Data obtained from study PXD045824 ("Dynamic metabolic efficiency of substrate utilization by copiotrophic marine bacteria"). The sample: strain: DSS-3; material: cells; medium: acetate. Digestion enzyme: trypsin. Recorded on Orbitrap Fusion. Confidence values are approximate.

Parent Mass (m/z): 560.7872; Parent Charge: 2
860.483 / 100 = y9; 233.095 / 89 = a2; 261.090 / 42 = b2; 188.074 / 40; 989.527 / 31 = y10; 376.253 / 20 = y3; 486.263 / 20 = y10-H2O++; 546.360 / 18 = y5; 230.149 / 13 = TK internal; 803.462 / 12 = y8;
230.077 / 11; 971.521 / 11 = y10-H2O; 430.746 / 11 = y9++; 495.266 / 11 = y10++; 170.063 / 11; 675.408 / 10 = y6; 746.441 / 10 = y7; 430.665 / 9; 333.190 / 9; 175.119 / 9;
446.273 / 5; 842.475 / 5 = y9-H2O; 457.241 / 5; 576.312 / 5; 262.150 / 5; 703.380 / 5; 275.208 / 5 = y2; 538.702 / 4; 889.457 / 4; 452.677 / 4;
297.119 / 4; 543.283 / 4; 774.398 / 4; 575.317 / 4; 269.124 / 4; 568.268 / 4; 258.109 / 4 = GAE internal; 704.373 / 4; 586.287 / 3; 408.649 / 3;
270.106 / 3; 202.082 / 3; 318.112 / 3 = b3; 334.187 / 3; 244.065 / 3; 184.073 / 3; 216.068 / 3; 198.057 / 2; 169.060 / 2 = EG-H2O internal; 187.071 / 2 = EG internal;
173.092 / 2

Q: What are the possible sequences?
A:
1) MEGGAEGLTKK [confident, 99%]

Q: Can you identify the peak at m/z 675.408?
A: Peak m/z 675.408 -> y6: the last 6 residues (EGLTKK), charge 1+.

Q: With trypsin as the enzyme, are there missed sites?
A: missed=1; after K10.

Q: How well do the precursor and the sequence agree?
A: Calculated m/z: 560.7870; error: +0.4 ppm.